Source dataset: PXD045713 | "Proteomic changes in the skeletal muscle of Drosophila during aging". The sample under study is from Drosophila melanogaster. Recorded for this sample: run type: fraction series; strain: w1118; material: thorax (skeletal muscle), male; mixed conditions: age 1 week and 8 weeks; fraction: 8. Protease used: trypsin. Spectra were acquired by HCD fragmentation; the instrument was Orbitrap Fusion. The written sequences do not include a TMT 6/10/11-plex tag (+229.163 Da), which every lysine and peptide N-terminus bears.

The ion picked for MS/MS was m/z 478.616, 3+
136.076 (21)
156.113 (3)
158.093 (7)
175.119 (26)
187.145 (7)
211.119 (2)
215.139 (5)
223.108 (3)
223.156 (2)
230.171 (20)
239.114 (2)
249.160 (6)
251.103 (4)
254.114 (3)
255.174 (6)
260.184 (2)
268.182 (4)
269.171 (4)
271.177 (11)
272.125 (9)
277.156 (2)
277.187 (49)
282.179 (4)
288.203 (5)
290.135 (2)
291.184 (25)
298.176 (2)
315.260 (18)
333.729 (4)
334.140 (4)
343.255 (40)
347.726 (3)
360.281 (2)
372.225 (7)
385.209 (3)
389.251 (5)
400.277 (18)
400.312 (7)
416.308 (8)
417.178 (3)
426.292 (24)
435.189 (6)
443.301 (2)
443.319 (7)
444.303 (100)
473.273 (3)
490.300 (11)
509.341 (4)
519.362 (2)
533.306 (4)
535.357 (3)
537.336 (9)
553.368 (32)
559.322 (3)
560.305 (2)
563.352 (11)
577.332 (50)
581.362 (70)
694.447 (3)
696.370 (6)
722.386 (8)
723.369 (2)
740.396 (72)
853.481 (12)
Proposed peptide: ITHIYSTTLR 0.99
PTMs: only the fixed ones
Monoisotopic mass: 1432.8241 Da
Explained intensity: 80%
Source protein: Calcium-transporting ATPase sarcoplasmic/endoplasmic reticulum type (SERCA, P22700)
Stretches of unproven order: none
Marked peaks: 444.303 b2 | 740.396 y6 | 581.362 b3 | 577.332 y5 | 343.255 b1 | 553.368 a3 | 175.119 y1 | 291.184 b3^2 | 426.292 b2-H2O | 136.076 imm. Y | 230.171 cleaved tag | 315.260 a1 | 853.481 y7 | 563.352 b3-H2O | 271.177 y2-NH3 | 490.300 y4 | 272.125 internal STT-H2O | 416.308 a2 | 722.386 y6-H2O | 158.093 y1-NH3 | 187.145 internal TL-CO | 372.225 y3-NH3 | 249.160 internal IY-CO | 389.251 y3 | 215.139 internal TL | 288.203 y2 | 251.103 internal YS | 282.179 b3-H2O^2 | 347.726 b4^2 | 694.447 b4 | 559.322 y5-H2O | 473.273 y4-NH3 | 223.108 internal YS-CO | 723.369 y6-NH3 | 560.305 y5-NH3 | 211.119 internal TH-CO | 290.135 internal STT | 239.114 internal TH | 277.156 internal IY